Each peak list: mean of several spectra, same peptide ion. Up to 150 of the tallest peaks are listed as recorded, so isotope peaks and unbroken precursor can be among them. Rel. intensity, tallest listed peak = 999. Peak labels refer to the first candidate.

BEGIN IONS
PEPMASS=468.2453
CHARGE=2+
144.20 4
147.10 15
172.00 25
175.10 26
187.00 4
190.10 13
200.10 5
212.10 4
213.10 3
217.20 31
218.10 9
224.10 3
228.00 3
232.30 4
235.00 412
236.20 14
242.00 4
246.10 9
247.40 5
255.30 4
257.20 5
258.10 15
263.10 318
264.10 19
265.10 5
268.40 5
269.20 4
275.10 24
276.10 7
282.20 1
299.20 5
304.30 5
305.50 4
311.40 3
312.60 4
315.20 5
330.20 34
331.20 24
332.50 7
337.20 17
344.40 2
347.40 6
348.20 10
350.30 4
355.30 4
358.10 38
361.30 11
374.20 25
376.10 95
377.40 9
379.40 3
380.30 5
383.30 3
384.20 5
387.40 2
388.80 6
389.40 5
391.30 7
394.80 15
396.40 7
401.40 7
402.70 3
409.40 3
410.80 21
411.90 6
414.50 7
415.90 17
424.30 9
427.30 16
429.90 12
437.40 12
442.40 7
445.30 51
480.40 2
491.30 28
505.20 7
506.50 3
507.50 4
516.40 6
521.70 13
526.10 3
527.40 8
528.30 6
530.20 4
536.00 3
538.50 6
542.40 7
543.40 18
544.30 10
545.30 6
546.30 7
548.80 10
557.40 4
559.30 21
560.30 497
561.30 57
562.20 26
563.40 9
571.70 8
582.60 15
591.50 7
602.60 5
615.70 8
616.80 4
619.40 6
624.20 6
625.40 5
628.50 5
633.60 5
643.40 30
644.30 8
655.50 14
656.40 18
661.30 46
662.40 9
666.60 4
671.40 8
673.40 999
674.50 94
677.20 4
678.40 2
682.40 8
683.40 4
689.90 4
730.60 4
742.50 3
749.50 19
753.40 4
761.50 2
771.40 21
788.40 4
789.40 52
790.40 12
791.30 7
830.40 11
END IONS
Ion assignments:
275.10 → y2 +QK
374.20 → y3 +V
445.30 → y4 +A
560.30 → y5 +D
673.40 → y6 +L
410.80 → y7++ +F
263.10 → b2 +DF
376.10 → b3 +L
491.30 → b4 +D
562.20 → b5 +A
661.30 → b6 +V
789.40 → b7 +Q
358.10 → b3-H2O
643.40 → b6-H2O
771.40 → b7-H2O
235.00 → a2
561.30 → y5 iso1
644.30 → b6-H2O iso1
662.40 → b6 iso1
674.50 → y6 iso1
790.40 → b7 iso1
ID: DFLDAVQK, firm
PTMs: none
Formula: C42H66N10O14
Theoretical neutral mass: 934.4760 Da
Intensity explained: 76%
Bond coverage: 7 of 7
Organism: Schizosaccharomyces pombe

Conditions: Origin (species): Schizosaccharomyces pombe. Peptide fragmentation: CID. The fragment scans are low resolution (about ±0.5 m/z).